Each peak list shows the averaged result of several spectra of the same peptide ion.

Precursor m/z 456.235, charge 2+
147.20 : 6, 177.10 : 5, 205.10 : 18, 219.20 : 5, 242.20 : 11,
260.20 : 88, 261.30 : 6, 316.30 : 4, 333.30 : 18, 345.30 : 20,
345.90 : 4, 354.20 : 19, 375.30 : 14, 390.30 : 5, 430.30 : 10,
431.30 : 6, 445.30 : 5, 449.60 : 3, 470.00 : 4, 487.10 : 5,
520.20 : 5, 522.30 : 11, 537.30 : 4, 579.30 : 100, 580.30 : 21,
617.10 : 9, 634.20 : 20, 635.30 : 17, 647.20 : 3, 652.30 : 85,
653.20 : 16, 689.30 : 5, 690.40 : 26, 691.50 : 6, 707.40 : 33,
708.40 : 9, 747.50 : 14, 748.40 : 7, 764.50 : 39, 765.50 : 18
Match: FGQGFDIK
Assignment confidence: confident
Lower-ranked matches: none
Modified residues: none | Formula: C43H62N10O12 | Cleavages seen: 7 of 7 | Source protein: Probable coatomer subunit gamma (sec21, P87140) | Residues whose order the peaks leave open: none
Labelled peaks:
579.30: y5
260.20: y2
652.30: b6
764.50: y7
707.40: y6
690.40: y6-NH3
580.30: y5 M+1
345.30: y6-H2O 2+
634.20: b6-H2O
354.20: y6 2+
765.50: y7 M+1
205.10: b2
333.30: b3
653.20: b6 M+1
375.30: y3
242.20: y2-H2O
522.30: y4
708.40: y6 M+1
147.20: y1
691.50: y6-NH3 M+1
390.30: b4
689.30: y6-H2O
177.10: a2
520.20: b5-NH3
316.30: b3-NH3
537.30: b5

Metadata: Sample origin: Schizosaccharomyces pombe. Precursor fragmentation: CID. Expect fragment mass errors of up to 0.5 m/z.